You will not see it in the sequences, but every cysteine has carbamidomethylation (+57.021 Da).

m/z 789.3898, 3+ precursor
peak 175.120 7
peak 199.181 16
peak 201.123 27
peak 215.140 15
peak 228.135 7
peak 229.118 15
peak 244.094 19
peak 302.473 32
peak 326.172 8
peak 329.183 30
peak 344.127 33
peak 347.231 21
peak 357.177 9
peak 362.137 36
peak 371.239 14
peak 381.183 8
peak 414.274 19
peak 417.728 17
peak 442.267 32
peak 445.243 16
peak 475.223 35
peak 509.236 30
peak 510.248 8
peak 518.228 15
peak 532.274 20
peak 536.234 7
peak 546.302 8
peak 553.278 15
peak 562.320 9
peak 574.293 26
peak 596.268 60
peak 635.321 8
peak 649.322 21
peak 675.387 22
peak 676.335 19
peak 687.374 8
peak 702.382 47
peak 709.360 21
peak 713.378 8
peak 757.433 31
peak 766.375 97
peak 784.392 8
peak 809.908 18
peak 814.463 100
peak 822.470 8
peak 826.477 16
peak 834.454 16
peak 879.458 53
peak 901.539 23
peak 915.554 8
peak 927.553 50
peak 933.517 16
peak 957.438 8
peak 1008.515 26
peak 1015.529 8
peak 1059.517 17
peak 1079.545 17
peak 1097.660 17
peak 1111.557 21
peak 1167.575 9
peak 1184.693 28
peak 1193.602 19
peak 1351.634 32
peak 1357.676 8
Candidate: no peptide assigned
Measured neutral mass: 2365.148 Da

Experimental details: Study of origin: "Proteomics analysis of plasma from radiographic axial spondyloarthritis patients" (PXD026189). Derived from Homo sapiens. Plasma proteomics of biologic-naive axial spondyloarthritis patients before and during treatment with the TNF inhibitor adalimumab, sampled at baseline, day 3-5, week 2 and week 14. Patients were classified as responders or non-responders by ASAS20 at week 14 to find markers of treatment effect and response. Experimental condition: material: depleted plasma; time: baseline; treatment: none (pre-treatment); clinical group: axial spondyloarthritis, non-responder. The digest was prepared with trypsin. MS/MS acquired on Q Exactive HF.